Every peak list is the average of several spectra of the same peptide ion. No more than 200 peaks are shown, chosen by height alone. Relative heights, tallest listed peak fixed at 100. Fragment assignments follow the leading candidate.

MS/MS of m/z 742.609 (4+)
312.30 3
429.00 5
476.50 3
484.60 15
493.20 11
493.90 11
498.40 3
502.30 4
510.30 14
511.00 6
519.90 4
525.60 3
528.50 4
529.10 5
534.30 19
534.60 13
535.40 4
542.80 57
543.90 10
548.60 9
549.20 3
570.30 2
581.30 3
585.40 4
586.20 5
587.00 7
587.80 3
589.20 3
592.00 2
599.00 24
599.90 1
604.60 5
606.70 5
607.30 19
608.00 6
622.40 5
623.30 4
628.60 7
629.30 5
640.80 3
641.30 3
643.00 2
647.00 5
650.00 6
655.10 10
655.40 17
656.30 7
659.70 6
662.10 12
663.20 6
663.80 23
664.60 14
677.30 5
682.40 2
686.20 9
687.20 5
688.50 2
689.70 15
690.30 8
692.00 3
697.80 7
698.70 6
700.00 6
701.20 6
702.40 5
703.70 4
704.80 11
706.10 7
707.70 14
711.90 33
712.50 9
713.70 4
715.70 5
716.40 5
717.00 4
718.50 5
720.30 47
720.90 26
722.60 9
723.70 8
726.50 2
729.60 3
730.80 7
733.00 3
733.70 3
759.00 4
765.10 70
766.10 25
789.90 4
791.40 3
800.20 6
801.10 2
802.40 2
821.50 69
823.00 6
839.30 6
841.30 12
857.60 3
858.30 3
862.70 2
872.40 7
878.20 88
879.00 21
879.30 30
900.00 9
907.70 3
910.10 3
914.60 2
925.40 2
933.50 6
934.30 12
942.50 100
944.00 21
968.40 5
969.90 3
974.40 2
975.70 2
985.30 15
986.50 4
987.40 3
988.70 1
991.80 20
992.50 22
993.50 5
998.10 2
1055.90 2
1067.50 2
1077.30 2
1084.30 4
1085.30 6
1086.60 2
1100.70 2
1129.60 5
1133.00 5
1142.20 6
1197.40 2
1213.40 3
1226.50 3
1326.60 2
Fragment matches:
- 312.30: y2
- 493.20: b9^2
- 510.30: y12^3
- 542.80: b10^2
- 607.30: b11^2
- 655.10: b12-18^2
- 663.80: b12^2
- 677.30: y5
- 686.20: b6
- 687.20: b6 isotope
- 720.30: b13^2
- 765.10: y12^2
- 821.50: y13^2
- 878.20: y14^2
- 942.50: y15^2
- 985.30: b9
- 991.80: y16^2
- 1326.60: b12
Candidates, best first:
1. DRPM(ox)AVNGQVEILPM(ox)M(ox)YLALSYDHR 99%
Mods: oxidation on M4, oxidation on M15 and oxidation on M16
Formula: C128H203N35O40S3
Monoisotopic mass: 2966.4089 Da
Matched intensity: 41%
Taxon: Escherichia coli
Order not shown by the fragments: D1-V6, N7-Q9, P14-L20, S21-D23, H24-R25

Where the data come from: Sample origin: Escherichia coli. Acquired with CID fragmentation. Fragment masses are of low resolution, good to about 0.5 m/z.